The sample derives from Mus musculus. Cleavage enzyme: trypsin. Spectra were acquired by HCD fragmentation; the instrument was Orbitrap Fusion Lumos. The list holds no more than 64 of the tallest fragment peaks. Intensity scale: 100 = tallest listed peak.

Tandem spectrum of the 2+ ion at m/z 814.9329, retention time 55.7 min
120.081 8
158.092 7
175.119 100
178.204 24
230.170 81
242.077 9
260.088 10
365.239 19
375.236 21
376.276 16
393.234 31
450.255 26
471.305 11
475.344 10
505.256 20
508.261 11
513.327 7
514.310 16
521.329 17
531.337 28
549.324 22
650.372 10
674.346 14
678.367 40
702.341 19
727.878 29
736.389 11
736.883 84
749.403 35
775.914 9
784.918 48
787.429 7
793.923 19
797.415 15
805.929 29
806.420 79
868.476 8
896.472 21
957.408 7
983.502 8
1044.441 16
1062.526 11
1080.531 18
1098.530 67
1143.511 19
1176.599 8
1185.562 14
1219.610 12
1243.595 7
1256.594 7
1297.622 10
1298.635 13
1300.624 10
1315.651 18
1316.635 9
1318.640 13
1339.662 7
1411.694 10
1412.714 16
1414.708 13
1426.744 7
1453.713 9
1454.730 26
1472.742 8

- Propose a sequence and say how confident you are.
  1. (tmt)-YGVEAFSDSLRR | 99%

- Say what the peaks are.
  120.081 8 F immonium
158.092 7 y1-17
175.119 100 y1
178.204 24 unassigned
230.170 81 whole tag
242.077 9 unassigned
260.088 10 unassigned
365.239 19 a1
375.236 21 unassigned
376.276 16 unassigned
393.234 31 b1
450.255 26 b2
471.305 11 unassigned
475.344 10 unassigned
505.256 20 unassigned
508.261 11 unassigned
513.327 7 y4-18
514.310 16 y4-17
521.329 17 a3
531.337 28 y4
549.324 22 b3
650.372 10 a4
674.346 14 unassigned
678.367 40 b4
702.341 19 unassigned
727.878 29 b11(2+)
736.389 11 unassigned
736.883 84 unassigned
749.403 35 b5
775.914 9 unassigned
784.918 48 unassigned
787.429 7 unassigned
793.923 19 unassigned
797.415 15 unassigned
805.929 29 precursor-18(2+)
806.420 79 precursor-17(2+)
868.476 8 a6
896.472 21 b6
957.408 7 unassigned
983.502 8 b7
1044.441 16 unassigned
1062.526 11 y9-18
1080.531 18 unassigned
1098.530 67 b8
1143.511 19 unassigned
1176.599 8 unassigned
1185.562 14 b9
1219.610 12 y11-17
1243.595 7 unassigned
1256.594 7 unassigned
1297.622 10 unassigned
1298.635 13 unassigned
1300.624 10 unassigned
1315.651 18 unassigned
1316.635 9 unassigned
1318.640 13 unassigned
1339.662 7 unassigned
1411.694 10 unassigned
1412.714 16 unassigned
1414.708 13 unassigned
1426.744 7 unassigned
1453.713 9 unassigned
1454.730 26 unassigned
1472.742 8 unassigned

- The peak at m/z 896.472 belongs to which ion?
  That peak, m/z 896.472, is b6: the first 6 residues (YGVEAF), charge 1+.